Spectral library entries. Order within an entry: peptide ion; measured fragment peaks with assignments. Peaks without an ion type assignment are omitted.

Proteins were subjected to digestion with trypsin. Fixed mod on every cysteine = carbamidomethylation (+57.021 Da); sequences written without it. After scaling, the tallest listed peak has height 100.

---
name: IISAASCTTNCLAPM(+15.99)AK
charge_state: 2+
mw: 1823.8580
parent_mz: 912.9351
mz_array: [129.102,147.113,199.180,227.176,230.114,245.094,296.196,314.207,343.197,365.183,367.233,398.238,456.282,462.238,469.275,533.275,646.361,806.383,920.438,1021.477,1058.526,1122.528,1218.558,1282.569,1305.585,1369.583,1440.624,1598.711]
intensity_array: [9,4,28,21,7,8,8,9,19,3,7,18,7,100,3,23,4,7,9,10,4,15,6,13,10,30,10,15]
ion: ["y1-H2O","y1","a2","b2","int SAA","int PM(+15.99)","b3-H2O","b3","int ISAA","y3","b4-H2O","y4-CH4SO","b5","y4","y5-CH4SO","y5","y6","y7","y8","y9","y10-CH4SO","y10","y11-CH4SO","y11","y12-CH4SO","y12","y13","y15"]
Estimated probability: 99%

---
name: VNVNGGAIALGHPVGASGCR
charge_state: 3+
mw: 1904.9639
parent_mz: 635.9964
mz_array: [186.123,197.091,214.118,229.092,300.130,313.186,379.207,392.168,402.194,467.227,470.724,479.197,484.249,555.774,591.293,607.263,647.836,683.356,706.322,711.859,740.376,788.887,797.401,803.381,846.929,847.430,940.442,997.460,1110.544,1181.579]
intensity_array: [21,18,100,5,12,11,5,3,5,7,7,6,6,7,18,12,15,7,3,9,22,9,36,85,13,15,15,36,15,19]
ion: ["a2","b2-NH3","b2","int NGG","int NGGA","b3","int ALGH","y3","y8^2","b5-NH3","y9^2","y4","b5","y11^2","y12^2","y6","y13^2","y14^2","y7","y15^2","y16^2","y17-NH3^2","y17^2","y8","y18^2","y18^2 13C","y9","y10","y11","y12"]
Estimated probability: 99%

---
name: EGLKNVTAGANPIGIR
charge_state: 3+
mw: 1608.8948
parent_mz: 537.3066
mz_array: [129.066,143.118,171.113,175.120,278.184,345.224,426.731,435.737,458.309,528.279,555.362,623.354,641.363,669.405,724.398,797.467,868.500,870.471]
intensity_array: [9,9,7,18,31,27,7,13,15,7,100,10,8,28,8,18,15,18]
ion: ["int AG","int GL-CO","int GL","y1","y5^2","y3","b9-H2O^2","b9^2","y4","b11^2","y5","b6-H2O","b6","y6","b7-H2O","y8","y9","b9"]
Estimated probability: 99%

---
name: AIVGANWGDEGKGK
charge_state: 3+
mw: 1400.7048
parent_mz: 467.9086
mz_array: [102.055,129.102,130.086,147.112,157.133,159.092,185.128,204.133,228.133,243.108,495.736,518.292,559.761,600.787,609.297,690.341,876.418]
intensity_array: [10,34,9,22,100,47,38,13,11,10,11,10,15,10,20,31,17]
ion: ["E immonium","y1-H2O","y1-NH3","y1","a2","W immonium","b2","y2","int VGA","int GAN","y9^2","y5","y11^2","y12-NH3^2","y12^2","y7","y8"]
Estimated probability: 99%

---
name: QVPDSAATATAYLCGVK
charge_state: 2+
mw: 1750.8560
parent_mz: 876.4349
mz_array: [129.102,130.086,136.076,147.113,185.092,200.139,210.124,213.086,228.134,282.108,300.119,371.155,442.192,463.234,576.316,739.380,753.865,762.872,810.422,867.427,911.464,982.501,1083.551,1154.586,1225.629,1312.660,1427.680,1524.739]
intensity_array: [33,8,22,14,10,100,24,29,32,10,29,15,19,19,13,20,23,38,23,25,45,39,51,41,14,20,11,82]
ion: ["y1-H2O","y1-NH3","Y immonium","y1","int PD-CO","a2","b2-H2O","int PD","b2","int PDS-H2O","int PDS","int PDSA","int PDSAA","y4","y5","y6","y15-H2O^2","y15^2","y7","parent-H2O^2","y8","y9","y10","y11","y12","y13","y14","y15"]
Estimated probability: 99%